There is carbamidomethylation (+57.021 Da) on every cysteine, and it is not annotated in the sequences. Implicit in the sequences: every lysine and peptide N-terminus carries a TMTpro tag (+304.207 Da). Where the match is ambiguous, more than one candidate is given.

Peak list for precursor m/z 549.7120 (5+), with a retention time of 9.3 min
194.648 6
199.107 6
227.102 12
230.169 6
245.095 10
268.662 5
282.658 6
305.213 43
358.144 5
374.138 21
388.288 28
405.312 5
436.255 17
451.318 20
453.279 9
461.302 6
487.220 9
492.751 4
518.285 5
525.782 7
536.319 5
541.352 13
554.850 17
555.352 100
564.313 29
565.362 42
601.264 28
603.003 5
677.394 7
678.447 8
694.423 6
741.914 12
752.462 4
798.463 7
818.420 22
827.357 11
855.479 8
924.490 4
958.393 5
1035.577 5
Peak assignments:
451.318	y1
565.362	y2
678.447	y3
1035.577	y6
518.285	y6^2
818.420	y11^2
436.255	b1
564.313	b2
677.394	b3
555.352	b4^2
741.914	b7^2
798.463	b8^2
855.479	b9^2
536.319	a2
199.107	internal-PE-28
227.102	internal-PE
245.095	internal-PM(+15.99)
358.144	internal-PEM
374.138	internal-PM(+15.99)E
487.220	internal-PM(+15.99)EI
601.264	internal-PM(+15.99)EIN
305.213	intact tag
Match: MQLKPM(+15.99)EINPEMLNK
Certainty: 0.99
PTMs: oxidation on M6
Elemental formula: C102[13C]21H209N23[15N]6O33S3
Calculated mass: 2743.5256 Da
Error: -0.7 ppm
Intensity explained: 74%
Bond coverage: 10 of 14
Protein match: Ubiquitin carboxyl-terminal hydrolase isozyme L1 (UCHL1, P09936)
Protein positions: 1-15
Taxon: Homo sapiens
Precursor neutral mass: 2743.524 Da
Residues whose order the peaks leave open: P5-E7, P10-M12

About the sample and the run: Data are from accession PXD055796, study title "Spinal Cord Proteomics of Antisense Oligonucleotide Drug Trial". Organism: Homo sapiens. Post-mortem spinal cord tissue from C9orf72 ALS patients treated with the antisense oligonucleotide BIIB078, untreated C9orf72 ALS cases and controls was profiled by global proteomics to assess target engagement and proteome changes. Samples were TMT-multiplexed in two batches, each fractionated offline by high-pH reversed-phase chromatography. Sample details: run type: fraction series; material: spinal cord tissue; extract: high-pH reversed-phase peptide fraction; fraction: 25. The proteins underwent trypsin digestion. Measured on Orbitrap Astral (HCD).